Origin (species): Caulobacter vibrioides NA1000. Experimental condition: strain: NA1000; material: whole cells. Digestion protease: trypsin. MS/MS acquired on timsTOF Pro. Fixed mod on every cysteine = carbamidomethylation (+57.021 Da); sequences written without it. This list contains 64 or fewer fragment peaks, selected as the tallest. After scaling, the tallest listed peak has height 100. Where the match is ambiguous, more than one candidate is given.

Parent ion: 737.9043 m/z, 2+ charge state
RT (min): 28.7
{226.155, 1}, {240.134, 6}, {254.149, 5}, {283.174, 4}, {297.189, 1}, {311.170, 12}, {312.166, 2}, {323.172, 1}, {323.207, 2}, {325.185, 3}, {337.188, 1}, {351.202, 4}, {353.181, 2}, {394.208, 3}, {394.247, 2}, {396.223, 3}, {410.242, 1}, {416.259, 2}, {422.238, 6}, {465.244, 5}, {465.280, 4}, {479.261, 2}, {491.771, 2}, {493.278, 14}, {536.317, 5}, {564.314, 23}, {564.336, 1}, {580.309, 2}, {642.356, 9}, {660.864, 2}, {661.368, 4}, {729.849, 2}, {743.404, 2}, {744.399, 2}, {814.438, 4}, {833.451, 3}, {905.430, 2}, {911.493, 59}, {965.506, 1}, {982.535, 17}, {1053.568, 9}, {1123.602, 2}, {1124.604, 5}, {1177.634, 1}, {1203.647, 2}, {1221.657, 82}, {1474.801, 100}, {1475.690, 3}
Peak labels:
m/z 416.259: y3+
m/z 642.356: y5+
m/z 743.404: y6+
m/z 814.438: y7+
m/z 911.493: y8+
m/z 982.535: y9+
m/z 491.771: y9++
m/z 1053.568: y10+
m/z 1124.604: y11+
m/z 1221.657: y12+
m/z 660.864: y13++
m/z 254.149: b3+
m/z 351.202: b4+
m/z 422.238: b5+
m/z 493.278: b6+
m/z 564.314: b7+
m/z 661.368: b8+
m/z 833.451: b10+
m/z 965.506: y9-NH3+
m/z 1203.647: y12-H2O+
m/z 226.155: a3+
m/z 323.207: a4+
m/z 394.247: a5+
m/z 465.280: a6+
m/z 536.317: a7+
m/z 1474.801: precursor+
m/z 240.134: int PAA
m/z 311.170: int PAAA
m/z 325.185: int GVPA
m/z 479.261: int PAAAPA
Sequence: PGVPAAAPATPEIQR (firm)
PTMs: none; Theoretical neutral mass: 1473.7940 Da; Precursor mass error: +0.0 ppm; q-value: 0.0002; Source protein: Translation initiation factor IF-2 (infB, Q9AC25); Location: 319-333; Neutral mass: 1473.794 Da